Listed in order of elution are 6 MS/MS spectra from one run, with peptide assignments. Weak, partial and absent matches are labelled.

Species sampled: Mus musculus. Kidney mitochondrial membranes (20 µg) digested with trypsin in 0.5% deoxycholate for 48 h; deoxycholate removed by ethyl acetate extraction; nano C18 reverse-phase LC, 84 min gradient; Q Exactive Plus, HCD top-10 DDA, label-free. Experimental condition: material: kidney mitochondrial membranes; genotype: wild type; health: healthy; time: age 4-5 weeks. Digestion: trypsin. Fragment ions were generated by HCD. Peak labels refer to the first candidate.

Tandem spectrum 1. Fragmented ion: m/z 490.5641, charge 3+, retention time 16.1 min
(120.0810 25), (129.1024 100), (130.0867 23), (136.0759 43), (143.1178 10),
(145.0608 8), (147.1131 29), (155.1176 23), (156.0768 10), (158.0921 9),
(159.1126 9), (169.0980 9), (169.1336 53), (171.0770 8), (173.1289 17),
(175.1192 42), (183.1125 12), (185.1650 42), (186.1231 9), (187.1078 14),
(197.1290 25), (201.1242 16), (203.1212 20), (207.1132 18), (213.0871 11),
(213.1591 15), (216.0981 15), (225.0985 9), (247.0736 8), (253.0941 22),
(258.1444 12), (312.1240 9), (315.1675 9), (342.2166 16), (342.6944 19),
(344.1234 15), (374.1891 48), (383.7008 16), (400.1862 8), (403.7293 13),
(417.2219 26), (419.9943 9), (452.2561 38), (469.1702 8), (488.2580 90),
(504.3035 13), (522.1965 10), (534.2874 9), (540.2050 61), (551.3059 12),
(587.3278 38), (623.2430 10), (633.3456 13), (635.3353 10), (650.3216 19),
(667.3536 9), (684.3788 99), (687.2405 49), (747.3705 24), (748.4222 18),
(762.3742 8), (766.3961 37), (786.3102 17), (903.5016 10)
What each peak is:
y1	175.1192
y4	417.2219
y5	488.2580
y6	587.3278
y7	684.3788
y7^2	342.6944
b2	253.0941
b4	469.1702
b5	540.2050
b6	687.2405
b6^2	344.1234
b7	786.3102
y1-17	158.0921
y7-17	667.3536
b5-18	522.1965
b6-64	623.2430
a2	225.0985
Rank 1: DHSEAM(ox)VPVAGQGR
Certainty: high

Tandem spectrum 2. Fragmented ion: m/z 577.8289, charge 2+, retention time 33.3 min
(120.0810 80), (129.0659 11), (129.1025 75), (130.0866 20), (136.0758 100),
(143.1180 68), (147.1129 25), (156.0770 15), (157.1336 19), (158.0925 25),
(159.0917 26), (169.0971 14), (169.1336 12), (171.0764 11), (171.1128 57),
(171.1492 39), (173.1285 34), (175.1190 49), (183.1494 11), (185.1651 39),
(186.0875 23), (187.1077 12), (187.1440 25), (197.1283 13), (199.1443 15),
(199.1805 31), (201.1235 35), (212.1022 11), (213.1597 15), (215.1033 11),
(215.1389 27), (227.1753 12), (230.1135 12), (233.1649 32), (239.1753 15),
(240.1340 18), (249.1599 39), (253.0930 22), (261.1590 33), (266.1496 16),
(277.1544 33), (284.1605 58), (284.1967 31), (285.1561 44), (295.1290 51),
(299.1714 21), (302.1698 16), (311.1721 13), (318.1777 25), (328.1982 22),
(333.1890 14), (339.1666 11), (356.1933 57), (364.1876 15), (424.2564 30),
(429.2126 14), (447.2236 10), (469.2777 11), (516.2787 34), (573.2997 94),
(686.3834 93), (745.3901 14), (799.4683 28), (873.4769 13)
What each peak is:
y1	147.1129
y3	261.1590
y4	318.1777
y6	516.2787
y7	573.2997
y8	686.3834
y9	799.4683
b2	171.1128
b3	285.1561
b4	356.1933
b5	469.2777
y1-18	129.1025
y1-17	130.0866
y2-17	187.1077
b4-17	339.1666
a2	143.1180
a4	328.1982
internal ILG	284.1967
internal LNA	299.1714
Rank 1: GLNAILGPTGGGK
Certainty: high

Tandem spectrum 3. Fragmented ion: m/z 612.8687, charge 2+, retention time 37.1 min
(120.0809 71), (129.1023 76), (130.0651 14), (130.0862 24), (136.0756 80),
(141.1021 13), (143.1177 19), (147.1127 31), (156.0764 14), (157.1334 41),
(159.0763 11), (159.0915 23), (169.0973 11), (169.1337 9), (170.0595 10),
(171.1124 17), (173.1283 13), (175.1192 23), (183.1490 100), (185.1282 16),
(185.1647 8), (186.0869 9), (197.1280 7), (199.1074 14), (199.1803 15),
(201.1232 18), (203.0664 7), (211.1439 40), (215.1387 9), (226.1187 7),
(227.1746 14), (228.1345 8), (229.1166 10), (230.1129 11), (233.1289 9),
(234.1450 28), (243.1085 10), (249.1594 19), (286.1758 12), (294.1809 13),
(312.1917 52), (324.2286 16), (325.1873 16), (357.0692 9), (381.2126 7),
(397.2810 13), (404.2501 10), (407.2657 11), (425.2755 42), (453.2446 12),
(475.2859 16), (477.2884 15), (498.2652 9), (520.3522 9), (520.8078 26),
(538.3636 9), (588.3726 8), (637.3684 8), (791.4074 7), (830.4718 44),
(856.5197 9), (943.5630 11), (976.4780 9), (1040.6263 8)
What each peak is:
y1	147.1127
y2	234.1450
y4	404.2501
y5	475.2859
y6	588.3726
y8	830.4718
y9	943.5630
y10^2	520.8078
b2	185.1282
b6	637.3684
y1-18	129.1023
y1-17	130.0862
y6-17^2	286.1758
a2	157.1334
internal LPI	324.2286
internal PIN	325.1873
internal PINQ	453.2446
Rank 1: ALPINQIAAVSK
Certainty: high

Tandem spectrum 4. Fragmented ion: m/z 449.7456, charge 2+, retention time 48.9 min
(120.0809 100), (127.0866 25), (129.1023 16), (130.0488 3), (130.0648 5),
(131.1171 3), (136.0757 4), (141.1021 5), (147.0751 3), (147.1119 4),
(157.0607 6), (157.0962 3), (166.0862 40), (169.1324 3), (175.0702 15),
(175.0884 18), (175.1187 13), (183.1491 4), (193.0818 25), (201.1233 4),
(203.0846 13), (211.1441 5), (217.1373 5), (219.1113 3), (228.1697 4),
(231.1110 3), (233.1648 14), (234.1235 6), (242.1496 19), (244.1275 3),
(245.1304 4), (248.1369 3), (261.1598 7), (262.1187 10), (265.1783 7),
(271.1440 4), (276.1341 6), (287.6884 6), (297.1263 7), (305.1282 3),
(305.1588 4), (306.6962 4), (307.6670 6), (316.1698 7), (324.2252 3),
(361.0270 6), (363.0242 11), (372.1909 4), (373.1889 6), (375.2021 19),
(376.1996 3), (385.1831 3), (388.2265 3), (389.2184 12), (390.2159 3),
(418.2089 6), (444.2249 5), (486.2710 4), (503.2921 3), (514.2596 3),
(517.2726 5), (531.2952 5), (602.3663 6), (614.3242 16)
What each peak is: no assignments
Rank 1: not identified

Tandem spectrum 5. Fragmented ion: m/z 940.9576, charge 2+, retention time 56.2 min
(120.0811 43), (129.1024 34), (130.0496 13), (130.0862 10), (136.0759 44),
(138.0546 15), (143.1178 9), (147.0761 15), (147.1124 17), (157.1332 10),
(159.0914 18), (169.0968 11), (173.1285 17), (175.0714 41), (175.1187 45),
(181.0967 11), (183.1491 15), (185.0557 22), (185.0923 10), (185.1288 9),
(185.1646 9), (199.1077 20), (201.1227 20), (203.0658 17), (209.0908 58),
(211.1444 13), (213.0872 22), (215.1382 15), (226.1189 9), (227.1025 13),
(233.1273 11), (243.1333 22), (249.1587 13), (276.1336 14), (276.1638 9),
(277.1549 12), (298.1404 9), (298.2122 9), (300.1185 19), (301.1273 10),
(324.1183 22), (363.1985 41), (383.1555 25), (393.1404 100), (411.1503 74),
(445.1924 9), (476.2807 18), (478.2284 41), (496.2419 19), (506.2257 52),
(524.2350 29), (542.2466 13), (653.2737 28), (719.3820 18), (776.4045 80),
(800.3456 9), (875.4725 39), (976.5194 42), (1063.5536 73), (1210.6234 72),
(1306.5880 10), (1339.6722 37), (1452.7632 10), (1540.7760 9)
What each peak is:
y1	175.1187
y2	276.1638
y3	363.1985
y4	476.2807
y6	719.3820
y7	776.4045
y8	875.4725
y9	976.5194
y10	1063.5536
y11	1210.6234
y12	1339.6722
b2	227.1025
b5	542.2466
b2-18	209.0908
b3-18	324.1183
b4-18	411.1503
b5-18	524.2350
b6-18	653.2737
b7-18	800.3456
a2	199.1077
internal SL-28	173.1285
internal DS-28	175.0714
internal DS-18	185.0557
internal PD-28	185.0923
internal SL	201.1227
internal DS	203.0658
internal PD	213.0872
internal LE-28	215.1382
internal LE	243.1333
internal PDS	300.1185
internal GGW	301.1273
internal DSLE	445.1924
Imm-F	120.0811
Imm-W	159.0914
Rank 1: EPDSLEFSTVGGWISTR
Certainty: high

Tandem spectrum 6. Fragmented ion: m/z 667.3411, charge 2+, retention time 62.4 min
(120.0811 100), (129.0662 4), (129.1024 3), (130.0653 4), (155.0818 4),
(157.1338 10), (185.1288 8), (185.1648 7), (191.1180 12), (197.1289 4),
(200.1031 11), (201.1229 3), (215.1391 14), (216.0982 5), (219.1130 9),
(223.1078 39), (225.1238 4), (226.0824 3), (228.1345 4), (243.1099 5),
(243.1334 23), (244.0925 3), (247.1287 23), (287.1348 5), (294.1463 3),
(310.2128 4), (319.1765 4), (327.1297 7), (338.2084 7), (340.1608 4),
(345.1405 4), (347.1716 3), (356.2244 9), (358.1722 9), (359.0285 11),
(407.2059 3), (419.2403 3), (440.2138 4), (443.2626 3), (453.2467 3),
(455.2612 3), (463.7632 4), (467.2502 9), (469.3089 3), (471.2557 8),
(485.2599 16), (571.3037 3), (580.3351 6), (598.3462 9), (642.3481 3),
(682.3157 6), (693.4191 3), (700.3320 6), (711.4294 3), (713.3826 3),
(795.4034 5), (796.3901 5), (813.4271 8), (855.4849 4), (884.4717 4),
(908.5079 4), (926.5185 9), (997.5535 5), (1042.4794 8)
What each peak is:
y2	223.1078
y3	294.1463
b2	244.0925
b3	345.1405
b6	700.3320
y4-18	347.1716
b2-18	226.0824
b3-18	327.1297
b4-18	440.2138
b6-18	682.3157
b7-18	795.4034
b7-17	796.3901
a2	216.0982
internal GAA	200.1031
internal VGA	228.1345
internal NQLV	455.2612
Imm-F	120.0811
Rank 1: ENTLNQLVGAAFG
Certainty: fairly high